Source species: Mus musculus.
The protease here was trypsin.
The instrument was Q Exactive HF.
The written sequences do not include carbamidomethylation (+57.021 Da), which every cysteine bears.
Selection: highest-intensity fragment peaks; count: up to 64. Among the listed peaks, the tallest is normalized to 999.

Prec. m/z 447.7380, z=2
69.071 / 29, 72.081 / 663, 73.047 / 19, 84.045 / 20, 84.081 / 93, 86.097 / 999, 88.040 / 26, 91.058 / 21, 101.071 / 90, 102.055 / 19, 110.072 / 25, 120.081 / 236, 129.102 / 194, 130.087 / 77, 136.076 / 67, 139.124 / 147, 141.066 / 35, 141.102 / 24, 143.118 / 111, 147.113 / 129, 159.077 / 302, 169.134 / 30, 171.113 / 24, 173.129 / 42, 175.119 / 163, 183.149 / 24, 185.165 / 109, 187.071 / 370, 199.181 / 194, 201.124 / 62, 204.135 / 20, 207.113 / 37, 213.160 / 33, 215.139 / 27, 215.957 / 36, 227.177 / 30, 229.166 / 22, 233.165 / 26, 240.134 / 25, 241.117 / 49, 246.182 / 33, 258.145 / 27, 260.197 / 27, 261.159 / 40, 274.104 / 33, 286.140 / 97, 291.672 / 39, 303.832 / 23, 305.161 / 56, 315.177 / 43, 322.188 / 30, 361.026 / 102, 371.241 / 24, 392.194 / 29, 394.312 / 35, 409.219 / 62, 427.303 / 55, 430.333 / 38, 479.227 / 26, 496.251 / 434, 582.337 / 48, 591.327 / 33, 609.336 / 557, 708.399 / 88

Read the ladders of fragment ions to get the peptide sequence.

For precursor m/z 447.7380 and charge 2+: neutral mass 893.461 Da.

y series, read from the C-terminus, beginning at water plus a proton (19.018):
y1 175.119: +156.101 = R
y2 322.188: +147.069 = F
y3 409.219: +87.031 = S
y4 496.251: +87.032 = S
y5 609.336: +113.085 = L/I
y6 708.399: +99.063 = V
Last y ion to whole peptide (MH+): 186.07 = a mass that would fit W, or A + D, or E + G

b series, reading in from the N-terminus, initial value a proton (1.007):
b 187.071: +186.064 = a mass that would fit W, or A + D, or E + G
b 286.140: +99.069 = V

That gives [186.064]VLSSFR; these steps do not settle the rest. L = Leu or Ile.

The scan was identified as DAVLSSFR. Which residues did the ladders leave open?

Gap 186.064 -> DA (186.064)
Calculated mass 893.461 Da; observed 893.461 Da.

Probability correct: 99%
Peak identities: Imm-V (72.081); Imm-L/I (86.097); a1 (88.040); Imm-F (120.081); int(AV-CO) (143.118); a2 (159.077); int(AV) (171.113); int(LS-CO) (173.129); y1 (175.119); int(VL-CO) (185.165); b2 (187.071); int(LS) (201.124); int(VL) (213.160); a3 (258.145); b3 (286.140); y2-NH3 (305.161); y2 (322.188); y3-NH3 (392.194); y3 (409.219); y4-NH3 (479.227); y4 (496.251); y5-H2O (591.327); y5 (609.336); y6 (708.399)